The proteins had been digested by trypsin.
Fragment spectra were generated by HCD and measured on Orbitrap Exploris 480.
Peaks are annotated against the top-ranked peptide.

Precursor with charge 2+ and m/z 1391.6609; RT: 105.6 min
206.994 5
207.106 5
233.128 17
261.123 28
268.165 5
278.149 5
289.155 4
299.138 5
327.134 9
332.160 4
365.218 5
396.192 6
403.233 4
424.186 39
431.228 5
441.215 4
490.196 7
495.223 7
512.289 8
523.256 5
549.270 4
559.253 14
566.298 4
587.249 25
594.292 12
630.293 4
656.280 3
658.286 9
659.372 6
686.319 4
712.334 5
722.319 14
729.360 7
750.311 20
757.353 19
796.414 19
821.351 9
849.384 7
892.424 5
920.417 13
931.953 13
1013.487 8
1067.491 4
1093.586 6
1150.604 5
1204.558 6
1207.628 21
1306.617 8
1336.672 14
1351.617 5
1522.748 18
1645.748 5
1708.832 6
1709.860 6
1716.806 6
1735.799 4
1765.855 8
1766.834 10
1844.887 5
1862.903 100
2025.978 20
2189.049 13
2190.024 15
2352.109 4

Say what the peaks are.
365.218 → y3
512.289 → y4
796.414 → y6
1093.586 → y9
1150.604 → y10
1207.628 → y11
1336.672 → y12
1522.748 → y13
1708.832 → y14
1765.855 → y15
1862.903 → y16
931.953 → y16++
2025.978 → y17
1013.487 → y17++
2189.049 → y18
2352.109 → y19
1306.617 → y21++
268.165 → b3
431.228 → b4
594.292 → b5
757.353 → b6
920.417 → b7
1844.887 → y16-H2O
403.233 → a4
566.298 → a5
729.360 → a6
892.424 → a7
233.128 → PY-CO internal
261.123 → PY internal
299.138 → YY-CO internal
327.134 → YY internal
332.160 → APY internal
424.186 → PYY internal
490.196 → YYY internal
495.223 → APYY internal
587.249 → PYYY internal
656.280 → PGWWE internal
750.311 → PYYYY internal

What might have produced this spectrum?
VAPYYYYPGWWEGGPTVHFFFAK
Probability correct: 0.99

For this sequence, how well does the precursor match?
The calculated m/z equals 1391.6601; accordingly, the error equals +0.6 ppm.

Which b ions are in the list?
b3, b4, b5, b6 and b7.